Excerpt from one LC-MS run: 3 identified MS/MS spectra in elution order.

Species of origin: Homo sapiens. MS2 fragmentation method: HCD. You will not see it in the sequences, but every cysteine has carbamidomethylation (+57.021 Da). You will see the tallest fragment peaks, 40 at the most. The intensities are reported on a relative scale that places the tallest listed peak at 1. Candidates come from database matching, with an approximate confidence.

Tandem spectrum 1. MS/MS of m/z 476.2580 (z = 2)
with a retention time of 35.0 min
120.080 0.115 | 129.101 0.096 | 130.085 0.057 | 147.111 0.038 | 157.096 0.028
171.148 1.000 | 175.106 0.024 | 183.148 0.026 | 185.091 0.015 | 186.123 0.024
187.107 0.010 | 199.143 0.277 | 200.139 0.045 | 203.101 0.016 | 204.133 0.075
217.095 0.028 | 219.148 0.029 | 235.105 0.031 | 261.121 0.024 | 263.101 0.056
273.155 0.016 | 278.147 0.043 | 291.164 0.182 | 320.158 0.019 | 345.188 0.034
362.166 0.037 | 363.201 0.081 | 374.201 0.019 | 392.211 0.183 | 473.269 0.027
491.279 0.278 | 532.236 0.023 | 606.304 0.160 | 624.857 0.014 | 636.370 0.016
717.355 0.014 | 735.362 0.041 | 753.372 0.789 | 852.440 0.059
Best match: VVFDVTSGK
Confidence: confident, 99%
Monoisotopic mass: 950.5073 Da
Intensity explained: 88%
What each peak is:
* 147.111 = y1
* 204.133 = y2
* 291.164 = y3
* 392.211 = y4
* 491.279 = y5
* 606.304 = y6
* 753.372 = y7
* 852.440 = y8
* 199.143 = b2
* 129.101 = y1-H2O
* 130.085 = y1-NH3
* 186.123 = y2-H2O
* 187.107 = y2-NH3
* 273.155 = y3-H2O
* 374.201 = y4-H2O
* 473.269 = y5-H2O
* 735.362 = y7-H2O
* 171.148 = a2
* 235.105 = int. FD-CO
* 263.101 = int. FD
* 362.166 = int. VFD
* 120.080 = imm. F

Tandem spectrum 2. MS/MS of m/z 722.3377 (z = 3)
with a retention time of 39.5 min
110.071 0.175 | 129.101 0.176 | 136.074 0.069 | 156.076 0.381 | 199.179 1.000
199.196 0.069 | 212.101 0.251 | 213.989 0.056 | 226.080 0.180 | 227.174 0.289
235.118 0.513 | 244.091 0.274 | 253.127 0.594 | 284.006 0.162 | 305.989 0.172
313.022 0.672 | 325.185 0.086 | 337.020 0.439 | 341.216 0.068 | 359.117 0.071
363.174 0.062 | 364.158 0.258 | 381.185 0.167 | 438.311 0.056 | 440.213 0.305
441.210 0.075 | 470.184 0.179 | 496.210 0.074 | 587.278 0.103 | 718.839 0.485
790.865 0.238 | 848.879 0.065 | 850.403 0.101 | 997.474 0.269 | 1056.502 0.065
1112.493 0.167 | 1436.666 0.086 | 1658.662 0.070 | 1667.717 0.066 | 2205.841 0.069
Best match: ILNEDGSPNLDFKPEDQPH
Confidence: confident, 99%
Monoisotopic mass: 2164.0073 Da
Intensity explained: 74%
What each peak is:
* 156.076 = y1
* 253.127 = y2
* 381.185 = y3
* 496.210 = y4
* 850.403 = y7
* 997.474 = y8
* 1112.493 = y9
* 1436.666 = y12
* 718.839 = y12(2+)
* 790.865 = y14(2+)
* 227.174 = b2
* 341.216 = b3
* 235.118 = y2-H2O
* 363.174 = y3-H2O
* 364.158 = y3-NH3
* 199.179 = a2
* 212.101 = int. PN
* 226.080 = int. NE-H2O
* 244.091 = int. NE
* 325.185 = int. PNL
* 359.117 = int. NED
* 440.213 = int. PNLD
* 470.184 = int. PEDQ
* 587.278 = int. PNLDF
* 110.071 = imm. H

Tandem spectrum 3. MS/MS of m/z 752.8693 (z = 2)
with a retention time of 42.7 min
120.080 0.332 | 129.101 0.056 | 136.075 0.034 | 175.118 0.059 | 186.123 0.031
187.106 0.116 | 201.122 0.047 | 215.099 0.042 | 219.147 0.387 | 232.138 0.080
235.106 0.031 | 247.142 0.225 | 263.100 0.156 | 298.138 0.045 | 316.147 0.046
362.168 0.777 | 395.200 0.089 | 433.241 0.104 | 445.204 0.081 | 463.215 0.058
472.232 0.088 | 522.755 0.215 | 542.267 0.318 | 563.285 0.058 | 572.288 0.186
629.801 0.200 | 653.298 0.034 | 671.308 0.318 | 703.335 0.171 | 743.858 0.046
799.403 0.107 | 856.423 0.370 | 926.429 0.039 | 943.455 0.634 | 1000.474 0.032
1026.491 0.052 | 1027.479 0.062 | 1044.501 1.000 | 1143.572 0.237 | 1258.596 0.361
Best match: VFDVTSGKEFYGR
Confidence: confident, 99%
Monoisotopic mass: 1503.7358 Da
Intensity explained: 96%
What each peak is:
* 175.118 = y1
* 232.138 = y2
* 395.200 = y3
* 542.267 = y4
* 671.308 = y5
* 799.403 = y6
* 856.423 = y7
* 943.455 = y8
* 472.232 = y8(2+)
* 1044.501 = y9
* 522.755 = y9(2+)
* 1143.572 = y10
* 572.288 = y10(2+)
* 1258.596 = y11
* 629.801 = y11(2+)
* 703.335 = y12(2+)
* 247.142 = b2
* 362.168 = b3
* 653.298 = y5-H2O
* 926.429 = y8-NH3
* 1026.491 = y9-H2O
* 1027.479 = y9-NH3
* 563.285 = y10-H2O(2+)
* 219.147 = a2
* 743.858 = parent-H2O(2+)
* 186.123 = int. GK
* 187.106 = int. DV-CO
* 201.122 = int. VT
* 215.099 = int. DV
* 235.106 = int. FD-CO
* 263.100 = int. FD
* 298.138 = int. DVT-H2O
* 316.147 = int. DVT
* 463.215 = int. FDVT
* 120.080 = imm. F
* 136.075 = imm. Y